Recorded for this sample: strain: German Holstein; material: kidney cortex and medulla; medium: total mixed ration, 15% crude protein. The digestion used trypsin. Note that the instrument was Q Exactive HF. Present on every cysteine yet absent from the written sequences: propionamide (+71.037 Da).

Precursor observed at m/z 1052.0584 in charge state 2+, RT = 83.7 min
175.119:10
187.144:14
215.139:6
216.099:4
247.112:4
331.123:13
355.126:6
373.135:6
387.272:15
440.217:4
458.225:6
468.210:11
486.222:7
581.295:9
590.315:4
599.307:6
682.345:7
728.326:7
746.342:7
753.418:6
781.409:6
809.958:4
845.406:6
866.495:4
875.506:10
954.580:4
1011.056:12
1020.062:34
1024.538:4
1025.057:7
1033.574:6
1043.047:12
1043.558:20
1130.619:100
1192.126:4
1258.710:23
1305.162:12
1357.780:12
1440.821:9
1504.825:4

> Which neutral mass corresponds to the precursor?
2102.102 Da = 2 × (m/z − 1.00728).

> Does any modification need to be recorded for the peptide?
Yes. What should be reported: oxidation on M7.

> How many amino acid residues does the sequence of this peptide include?
The peptide is 19 residues long.

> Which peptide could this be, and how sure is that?
EGADLLM[Oxidation]VKPGTPYLDIVR - firm, 99%

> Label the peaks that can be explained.
- 175.119: y1
- 247.112: internal-M[Oxidation]V
- 355.126: b4-H2O
- 373.135: b4
- 387.272: y3
- 458.225: a5
- 468.210: b5-H2O
- 486.222: b5
- 581.295: b6-H2O
- 599.307: b6
- 682.345: b7-CH4SO
- 728.326: b7-H2O
- 746.342: b7
- 781.409: b8-CH4SO
- 845.406: b8
- 875.506: y7
- 1020.062: precursor-CH4SO^2
- 1033.574: y9
- 1043.047: precursor-H2O^2
- 1043.558: precursor-NH3^2
- 1130.619: y10
- 1258.710: y11
- 1357.780: y12
- 1440.821: y13-CH4SO
- 1504.825: y13

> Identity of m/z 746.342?
The signal at m/z 746.342 corresponds to b7, namely the first 7 residues (EGADLLM), charge 1+.